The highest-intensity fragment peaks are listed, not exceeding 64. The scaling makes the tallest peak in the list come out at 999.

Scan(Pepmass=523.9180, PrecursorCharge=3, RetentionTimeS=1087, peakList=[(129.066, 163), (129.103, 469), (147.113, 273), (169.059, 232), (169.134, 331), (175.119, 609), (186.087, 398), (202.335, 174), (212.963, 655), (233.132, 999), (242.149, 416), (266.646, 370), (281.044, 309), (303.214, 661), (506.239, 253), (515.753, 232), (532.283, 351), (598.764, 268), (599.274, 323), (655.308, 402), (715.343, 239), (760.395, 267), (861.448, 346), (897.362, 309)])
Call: M(ox)ILGNKC(triox)DVNDKR (85%) or something unlisted (15%)
Modifications: oxidation on M1 and trioxidation on C7
Error: +2.2 ppm
Share of listed intensity explained: 44%
Bonds covered: 6 of 12
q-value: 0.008
Stretches of unproven order: M1-I2, G4-K6, C7-V9, N10-D11
Matched peaks: y1 (175.119), a2 (233.132), y4++ (266.646), y2 (303.214), y4 (532.283), y10++ (598.764), y11++ (655.308), y7 (897.362)

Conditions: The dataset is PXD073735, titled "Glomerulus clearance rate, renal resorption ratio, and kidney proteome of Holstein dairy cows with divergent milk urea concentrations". The origin of the sample is Bos taurus. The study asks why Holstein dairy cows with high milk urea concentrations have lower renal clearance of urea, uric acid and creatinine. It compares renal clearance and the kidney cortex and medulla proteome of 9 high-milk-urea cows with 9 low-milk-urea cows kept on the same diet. Sample details: strain: German Holstein; material: kidney cortex and medulla; medium: total mixed ration, 15% crude protein. Protease: trypsin. Measured on Q Exactive HF.